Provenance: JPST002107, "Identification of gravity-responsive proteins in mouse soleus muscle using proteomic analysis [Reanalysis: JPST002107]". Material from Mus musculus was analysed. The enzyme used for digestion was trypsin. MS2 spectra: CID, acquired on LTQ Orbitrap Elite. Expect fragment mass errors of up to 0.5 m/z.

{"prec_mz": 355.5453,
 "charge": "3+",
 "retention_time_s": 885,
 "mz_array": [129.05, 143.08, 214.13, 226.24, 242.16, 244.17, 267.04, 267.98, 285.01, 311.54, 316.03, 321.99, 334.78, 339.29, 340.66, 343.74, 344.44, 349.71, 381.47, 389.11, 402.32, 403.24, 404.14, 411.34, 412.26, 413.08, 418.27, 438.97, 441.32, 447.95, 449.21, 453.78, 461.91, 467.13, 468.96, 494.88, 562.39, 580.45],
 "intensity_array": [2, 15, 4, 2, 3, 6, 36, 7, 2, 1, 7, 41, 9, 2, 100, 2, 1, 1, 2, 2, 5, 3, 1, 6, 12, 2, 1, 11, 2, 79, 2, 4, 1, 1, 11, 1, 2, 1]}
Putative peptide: [Carbamidomethyl]-LANLSKHPK (85%); other (15%)
Mods: carbamidomethylation on the N-terminus
Molecular formula: C47H81N15O13
Monoisotopic mass: 1063.6138 Da
Precursor mass error: +0.2 ppm
Order taken from the database: N3-H7, P8-K9
Explained peaks: 244.17: y2 | 412.26: y7^2+ | 447.95: y8^2+ | 242.16: b2 | 411.34: b7^2+ | 129.05: y1-H2O | 438.97: y8-H2O^2+ | 339.29: b3-NH3 | 402.32: b7-H2O^2+ | 143.08: a1 | 214.13: a2